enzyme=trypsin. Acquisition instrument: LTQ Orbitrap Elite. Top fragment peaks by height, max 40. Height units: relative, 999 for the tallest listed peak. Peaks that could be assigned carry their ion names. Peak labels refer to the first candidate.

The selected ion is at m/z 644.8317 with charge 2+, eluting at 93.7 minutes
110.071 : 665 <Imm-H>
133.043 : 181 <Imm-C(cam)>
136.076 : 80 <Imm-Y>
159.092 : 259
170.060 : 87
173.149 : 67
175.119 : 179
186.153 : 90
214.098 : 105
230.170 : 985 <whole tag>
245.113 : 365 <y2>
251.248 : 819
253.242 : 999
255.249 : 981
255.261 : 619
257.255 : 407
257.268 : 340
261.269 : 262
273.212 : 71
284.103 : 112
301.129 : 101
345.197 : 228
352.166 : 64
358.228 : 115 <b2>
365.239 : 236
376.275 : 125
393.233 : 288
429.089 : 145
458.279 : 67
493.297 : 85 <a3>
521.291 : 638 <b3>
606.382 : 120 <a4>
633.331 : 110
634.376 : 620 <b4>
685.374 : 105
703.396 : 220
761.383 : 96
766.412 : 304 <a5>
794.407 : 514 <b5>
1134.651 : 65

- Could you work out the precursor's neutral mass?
  1287.649 Da, found by subtracting 1.00728 from the m/z and multiplying the difference by 2.

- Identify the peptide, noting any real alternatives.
  (+229.16)-GAYIC(+57.02)IHPE (98%)

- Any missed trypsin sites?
  Count: 0.

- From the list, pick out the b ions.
  b2, b3, b4 and b5.